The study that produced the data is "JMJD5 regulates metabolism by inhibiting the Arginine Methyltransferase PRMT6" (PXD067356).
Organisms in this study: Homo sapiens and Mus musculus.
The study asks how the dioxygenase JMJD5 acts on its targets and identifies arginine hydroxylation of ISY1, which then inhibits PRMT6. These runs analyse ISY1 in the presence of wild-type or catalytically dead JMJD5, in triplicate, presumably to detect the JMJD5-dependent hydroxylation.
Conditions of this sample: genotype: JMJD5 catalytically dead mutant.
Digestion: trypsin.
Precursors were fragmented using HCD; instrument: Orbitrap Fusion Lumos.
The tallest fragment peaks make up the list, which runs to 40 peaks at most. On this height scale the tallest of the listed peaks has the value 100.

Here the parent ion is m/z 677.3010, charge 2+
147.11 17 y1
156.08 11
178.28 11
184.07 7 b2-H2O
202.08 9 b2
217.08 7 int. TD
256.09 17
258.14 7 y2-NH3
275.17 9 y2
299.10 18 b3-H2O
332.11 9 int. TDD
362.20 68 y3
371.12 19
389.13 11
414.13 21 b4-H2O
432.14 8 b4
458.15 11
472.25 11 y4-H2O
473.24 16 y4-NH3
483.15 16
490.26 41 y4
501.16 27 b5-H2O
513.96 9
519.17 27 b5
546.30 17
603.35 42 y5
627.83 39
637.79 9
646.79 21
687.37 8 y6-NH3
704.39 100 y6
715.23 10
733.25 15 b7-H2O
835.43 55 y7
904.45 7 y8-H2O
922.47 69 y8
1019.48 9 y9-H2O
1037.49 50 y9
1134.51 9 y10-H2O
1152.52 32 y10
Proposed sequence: [Carbamyl]-GTDDSMTLQSQK, 0.85
PTMs: carbamylation on the N-terminus
Theoretical neutral mass: 1352.5878 Da
Error: -0.3 ppm
Intensity explained: 78%
Cleavages seen: 10 of 11
Order taken from the database: G1-T2